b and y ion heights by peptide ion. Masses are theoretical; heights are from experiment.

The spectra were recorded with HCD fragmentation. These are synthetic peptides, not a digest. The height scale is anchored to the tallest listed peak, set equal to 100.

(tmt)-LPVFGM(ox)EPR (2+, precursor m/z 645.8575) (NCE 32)
(175.119,10) "y1"
(272.172,79) "y2"
(343.254,100) "b1"
(401.214,3) "y3"
(440.307,3) "b2"
(474.734,5) "y8^2+"
(539.375,9) "b3"
(605.271,3) "y5"
(686.444,10) "b4"
(743.465,9) "b5"
(752.340,8) "y6"
(851.408,3) "y7"
(890.501,4) "b6"
(948.461,95) "y8"
(1019.543,31) "b7"
(1116.596,1) "b8"

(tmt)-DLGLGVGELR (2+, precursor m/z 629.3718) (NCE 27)
(175.119,27) "y1"
(288.203,100) "y2"
(345.197,30) "b1"
(458.281,9) "b2"
(474.267,3) "y4"
(515.303,5) "b3"
(573.336,2) "y5"
(685.408,7) "b5"
(743.441,2) "y7"
(784.477,9) "b6"
(800.462,7) "y8"
(841.498,3) "b7"
(913.547,10) "y9"
(970.541,32) "b8"
(1083.625,6) "b9"

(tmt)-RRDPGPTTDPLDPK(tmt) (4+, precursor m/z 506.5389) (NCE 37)
(237.168,41) "y2^2+"
(294.681,2) "y3^2+"
(329.203,6) "b3^2+"
(376.276,40) "y1"
(386.271,4) "b1"
(406.240,2) "b5^2+"
(409.221,39) "b9^3+"
(441.572,1) "b10^3+"
(473.328,89) "y2"
(555.815,4) "b8^2+"
(588.355,11) "y3"
(613.328,100) "b9^2+"
(657.399,12) "b3"
(661.854,14) "b10^2+"
(718.396,2) "b11^2+"
(775.910,5) "b12^2+"